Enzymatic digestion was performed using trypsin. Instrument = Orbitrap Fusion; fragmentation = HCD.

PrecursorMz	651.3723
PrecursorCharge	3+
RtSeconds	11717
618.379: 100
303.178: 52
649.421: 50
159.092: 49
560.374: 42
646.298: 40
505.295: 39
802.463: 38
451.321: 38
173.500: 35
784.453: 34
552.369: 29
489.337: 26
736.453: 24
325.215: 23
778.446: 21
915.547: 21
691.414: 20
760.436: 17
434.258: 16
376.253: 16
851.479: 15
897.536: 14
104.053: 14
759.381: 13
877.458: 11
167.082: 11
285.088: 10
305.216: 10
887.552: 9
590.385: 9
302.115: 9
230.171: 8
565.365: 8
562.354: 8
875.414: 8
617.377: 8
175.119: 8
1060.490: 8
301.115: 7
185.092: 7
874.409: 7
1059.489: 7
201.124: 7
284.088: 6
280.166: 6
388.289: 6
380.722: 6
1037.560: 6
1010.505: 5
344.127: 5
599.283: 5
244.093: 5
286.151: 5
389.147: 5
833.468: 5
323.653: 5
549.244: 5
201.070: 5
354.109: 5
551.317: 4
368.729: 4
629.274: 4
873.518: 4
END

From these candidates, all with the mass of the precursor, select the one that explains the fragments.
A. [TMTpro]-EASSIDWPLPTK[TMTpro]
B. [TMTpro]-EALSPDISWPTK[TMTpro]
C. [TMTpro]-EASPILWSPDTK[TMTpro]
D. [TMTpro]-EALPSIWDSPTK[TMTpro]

Final answer: D, [TMTpro]-EALPSIWDSPTK[TMTpro]. Matches (b and y ions) = 6 for A, 8 for B, 8 for C and 13 for D.

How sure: almost certain
Marked peaks:
159.092  imm. W
167.082  internal PS-H2O
185.092  internal PS
201.124  internal SI
302.115  internal WD
305.216  whole tag
325.215  y3++
368.729  y4++
389.147  internal WDS
434.258  b1
451.321  y1
505.295  b2
552.369  y2
590.385  a3
599.283  internal PSIWD
618.379  b3
649.421  y3
736.453  y4
784.453  b5-H2O
802.463  b5
833.468  y5-H2O
851.479  y5
887.552  a6
897.536  b6-H2O
915.547  b6
1037.560  y6
Apparently also in the isolation window: [TMTpro]-AIAMSLGQDIPMDQR/3 at m/z 650.68, with y1 175.119, y2 303.178, b2 489.337, y4 549.244, b3 560.374, y5 646.298, b4 691.414, y6 759.381, b5 778.446, y7 874.409, y9 1059.489